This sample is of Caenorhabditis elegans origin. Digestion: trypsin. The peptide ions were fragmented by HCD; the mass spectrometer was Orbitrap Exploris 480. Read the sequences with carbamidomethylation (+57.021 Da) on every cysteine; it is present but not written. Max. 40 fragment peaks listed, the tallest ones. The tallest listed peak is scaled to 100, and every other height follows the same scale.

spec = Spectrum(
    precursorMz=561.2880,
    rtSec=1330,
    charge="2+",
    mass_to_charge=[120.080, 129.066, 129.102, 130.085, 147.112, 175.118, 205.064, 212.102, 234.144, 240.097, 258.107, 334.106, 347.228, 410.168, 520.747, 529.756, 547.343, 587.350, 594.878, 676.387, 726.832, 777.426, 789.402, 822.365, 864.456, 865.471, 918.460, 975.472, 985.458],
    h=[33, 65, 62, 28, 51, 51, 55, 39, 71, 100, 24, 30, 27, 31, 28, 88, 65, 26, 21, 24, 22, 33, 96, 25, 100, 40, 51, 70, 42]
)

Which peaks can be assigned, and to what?
y(1)-H2O 129.102 | y(1)-NH3 130.085 | y(1) 147.112 | y(2) 234.144 | b(2)-H2O 240.097 | b(2) 258.107 | y(3) 347.228 | y(5) 547.343 | y(6) 676.387 | y(7) 777.426 | y(8) 864.456 | b(9) 975.472

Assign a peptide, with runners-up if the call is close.
EQSTESLLSK
Estimated probability: 99%
Other contenders: n/a

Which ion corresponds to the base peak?
You are looking at y(8) at m/z 864.456, which corresponds to the last 8 residues (STESLLSK), charge 1+.